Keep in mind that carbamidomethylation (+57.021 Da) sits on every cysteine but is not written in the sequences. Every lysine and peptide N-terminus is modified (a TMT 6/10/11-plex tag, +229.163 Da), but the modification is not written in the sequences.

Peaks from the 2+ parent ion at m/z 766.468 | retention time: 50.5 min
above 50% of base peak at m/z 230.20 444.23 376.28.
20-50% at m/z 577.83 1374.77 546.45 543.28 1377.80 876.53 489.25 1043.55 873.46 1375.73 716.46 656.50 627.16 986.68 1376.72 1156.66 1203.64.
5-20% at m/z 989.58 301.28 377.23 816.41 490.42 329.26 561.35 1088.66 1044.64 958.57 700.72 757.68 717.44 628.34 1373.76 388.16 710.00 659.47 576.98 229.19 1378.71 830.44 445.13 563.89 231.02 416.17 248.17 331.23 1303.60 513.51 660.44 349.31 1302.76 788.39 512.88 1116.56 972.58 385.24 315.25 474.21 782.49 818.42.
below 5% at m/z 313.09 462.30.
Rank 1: VDVLCGIGIK - 99%
Modified residues: only the fixed ones | Chemical formula: C63[13C]8H124N14[15N]2O18S | Bonds covered: 9 of 9 | Measured neutral mass: 1530.921 Da | Order not shown by the fragments: none
What each peak is: 301.28: a1, 329.26: b1, 376.28: y1, 377.23: y1 13C, 416.17: a2, 444.23: b2, 445.13: b2 13C, 489.25: y2, 543.28: b3, 546.45: y3, 656.50: b4, 659.47: y4, 716.46: y5, 717.44: y5 13C, 757.68: parent-H2O++, 788.39: a5, 816.41: b5, 873.46: b6, 876.53: y6, 958.57: a7, 972.58: y7-NH3, 986.68: b7, 989.58: y7, 1043.55: b8, 1044.64: b8 13C, 1088.66: y8, 1156.66: b9, 1203.64: y9

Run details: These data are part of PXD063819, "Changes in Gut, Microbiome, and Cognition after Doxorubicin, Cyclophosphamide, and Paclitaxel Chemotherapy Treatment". Derived from Mus musculus. Enzyme used for proteolysis: trypsin. Data acquired on Orbitrap Eclipse. The fragment scans are low resolution (about ±0.5 m/z).